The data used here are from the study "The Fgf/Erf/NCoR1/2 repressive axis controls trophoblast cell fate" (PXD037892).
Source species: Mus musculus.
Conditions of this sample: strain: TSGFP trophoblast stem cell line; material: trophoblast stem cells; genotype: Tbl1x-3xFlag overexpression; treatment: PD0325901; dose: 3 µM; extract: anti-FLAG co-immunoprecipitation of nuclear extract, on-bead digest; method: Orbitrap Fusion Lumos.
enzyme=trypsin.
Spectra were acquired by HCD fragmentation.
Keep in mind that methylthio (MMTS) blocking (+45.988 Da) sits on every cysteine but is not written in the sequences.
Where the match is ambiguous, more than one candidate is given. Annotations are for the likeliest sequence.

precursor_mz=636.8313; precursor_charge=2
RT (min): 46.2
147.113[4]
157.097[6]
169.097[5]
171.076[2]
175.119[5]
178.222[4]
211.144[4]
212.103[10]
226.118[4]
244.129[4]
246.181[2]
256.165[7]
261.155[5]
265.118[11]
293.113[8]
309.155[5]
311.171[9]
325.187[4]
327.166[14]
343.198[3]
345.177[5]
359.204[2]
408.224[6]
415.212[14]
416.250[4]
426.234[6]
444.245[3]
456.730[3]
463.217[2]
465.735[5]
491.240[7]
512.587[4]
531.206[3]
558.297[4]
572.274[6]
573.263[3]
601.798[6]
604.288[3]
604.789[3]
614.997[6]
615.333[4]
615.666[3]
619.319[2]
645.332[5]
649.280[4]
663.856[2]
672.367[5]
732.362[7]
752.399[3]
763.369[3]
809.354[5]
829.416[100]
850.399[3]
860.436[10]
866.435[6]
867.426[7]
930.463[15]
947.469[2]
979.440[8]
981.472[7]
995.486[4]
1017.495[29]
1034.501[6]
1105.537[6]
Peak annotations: y1 +R 175.119, y3 +SP 359.204, y6 +GAA 558.297, y7 +S 645.332, y8 +S 732.362, y9 +P 829.416, y9++ 415.212, y10 +T 930.463, y10++ 465.735, y11 +S 1017.495, b2 +VG 157.097, b3 +V 256.165, b4 +S 343.198, b5 +T 444.245, y10-H2O++ 456.730, b4-H2O 325.187, b5-H2O 426.234, a5 416.250, internal-GVS-H2O 226.118, internal-GVS 244.129, internal-AASP 327.166, internal-GVST 345.177
Peptide: VGVSTPSSGAASPR
Probability: 99%
Formula: C52H89N17O20 | Theoretical neutral mass: 1271.6470 Da | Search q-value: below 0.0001 | Neutral mass: 1271.648 Da | Residues whose order the peaks leave open: V1-G2, G9-A11, S12-P13